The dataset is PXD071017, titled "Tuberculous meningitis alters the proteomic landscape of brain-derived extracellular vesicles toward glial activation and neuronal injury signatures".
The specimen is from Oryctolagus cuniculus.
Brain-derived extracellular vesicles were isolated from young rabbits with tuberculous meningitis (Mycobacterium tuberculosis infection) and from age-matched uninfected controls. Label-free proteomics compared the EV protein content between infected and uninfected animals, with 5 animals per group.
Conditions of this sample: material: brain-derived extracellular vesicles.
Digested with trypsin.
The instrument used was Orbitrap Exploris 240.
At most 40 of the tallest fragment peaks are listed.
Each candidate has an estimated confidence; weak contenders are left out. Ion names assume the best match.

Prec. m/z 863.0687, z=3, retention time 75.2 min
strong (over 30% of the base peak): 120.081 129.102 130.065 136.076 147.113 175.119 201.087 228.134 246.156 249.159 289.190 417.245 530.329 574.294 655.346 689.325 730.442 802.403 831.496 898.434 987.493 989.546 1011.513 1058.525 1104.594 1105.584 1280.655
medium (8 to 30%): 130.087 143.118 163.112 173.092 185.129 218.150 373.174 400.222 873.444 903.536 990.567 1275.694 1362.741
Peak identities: y1 +R (175.119); y2 +A (246.156); y5 +NVD (574.294); y6 +D (689.325); y7 +L (802.403); y8 +A (873.444); y9 +N (987.493); y10 +A (1058.525); a2 (249.159); int(GVA) (228.134); imm F (120.081); imm Y (136.076)
Putative peptide: IYDDDFFQTLDGVANALDNVDAR
Posterior probability: 90%
Elemental formula: C113H167N29O41; Precursor mass error: -1.2 ppm; Backbone bonds with an ion: 8 of 22; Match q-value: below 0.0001; Protein: Ubiquitin-like modifier-activating enzyme 1 (UBA1, Q29504); Measured neutral mass: 2586.184 Da
Probable second peptide in the scan: AEVQNLGGELIVSGLDSATSLIQAAK, 3+, precursor 862.13. Ions: y1 (147.113); b2 (201.087); y2 (218.150); y3 (289.190); y4 (417.245); y5 (530.329); b6 (655.346); y7 (730.442); y8 (831.496); b9 (898.434); b10 (1011.513); y11 (1104.594)